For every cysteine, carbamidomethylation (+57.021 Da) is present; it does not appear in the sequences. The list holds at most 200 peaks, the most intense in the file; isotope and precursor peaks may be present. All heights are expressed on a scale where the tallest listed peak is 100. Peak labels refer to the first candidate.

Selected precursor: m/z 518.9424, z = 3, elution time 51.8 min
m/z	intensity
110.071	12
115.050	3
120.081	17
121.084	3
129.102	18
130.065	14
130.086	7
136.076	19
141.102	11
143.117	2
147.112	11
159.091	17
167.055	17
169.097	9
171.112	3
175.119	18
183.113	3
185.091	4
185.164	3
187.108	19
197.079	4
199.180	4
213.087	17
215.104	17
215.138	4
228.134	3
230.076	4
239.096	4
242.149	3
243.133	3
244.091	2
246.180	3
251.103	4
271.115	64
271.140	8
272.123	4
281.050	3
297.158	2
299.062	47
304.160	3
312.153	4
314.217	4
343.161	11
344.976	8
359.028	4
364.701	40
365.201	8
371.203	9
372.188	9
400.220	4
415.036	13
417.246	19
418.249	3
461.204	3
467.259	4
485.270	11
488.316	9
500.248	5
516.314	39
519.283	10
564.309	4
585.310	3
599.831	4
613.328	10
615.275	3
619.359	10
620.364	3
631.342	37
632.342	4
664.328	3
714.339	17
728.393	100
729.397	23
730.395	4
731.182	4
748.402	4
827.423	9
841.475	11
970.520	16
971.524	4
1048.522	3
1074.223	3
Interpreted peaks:
| m/z | ion |
|---|---|
| 175.119 | y1 +R |
| 304.160 | y2 +E |
| 417.246 | y3 +L |
| 516.314 | y4 +V |
| 631.342 | y5 +D |
| 728.393 | y6 +P |
| 364.701 | y6 2+ |
| 841.475 | y7 +L |
| 970.520 | y8 +E |
| 215.104 | b2 +VD |
| 272.123 | b3 +G |
| 343.161 | b4 +A |
| 585.310 | b5 +K(+114.04) |
| 714.339 | b6 +E |
| 827.423 | b7 +L |
| 400.220 | y3-NH3 |
| 613.328 | y5-H2O |
| 187.108 | a2 |
| 185.091 | PD-CO internal |
| 213.087 | PD internal |
| 215.138 | EL-CO internal |
| 243.133 | EL internal |
| 244.091 | DGA internal |
| 312.153 | PDV internal |
| 371.203 | GAK(+114.04) internal |
| 372.188 | K(+114.04)E internal |
| 467.259 | K(+114.04)EL-H2O internal |
| 485.270 | K(+114.04)EL internal |
| 500.248 | GAK(+114.04)E internal |
| 365.201 | y6 2+ 13C |
| 418.249 | y3 13C |
| 632.342 | y5 13C |
| 729.397 | y6 13C |
| 730.395 | y6 13C2 |
| 971.524 | y8 13C |
Proposed sequence: VDGAK(+114.04)ELPDVLER, probability 99%
PTMs: a diglycine remnant of ubiquitin on K5
Formula: C66H111N19O24
Monoisotopic mass: 1553.8049 Da
Error: +0.3 ppm
Bonds covered: 11 of 12
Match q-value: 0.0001
Protein match: Prolyl endopeptidase (Prep, Q9QUR6)
Organism: Mus musculus
Measured neutral mass: 1553.805 Da

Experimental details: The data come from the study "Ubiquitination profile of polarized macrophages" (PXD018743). The sample under study is from Mus musculus. Digestion of the proteins employed trypsin. Instrument used: Q Exactive. Fragmentation used: HCD.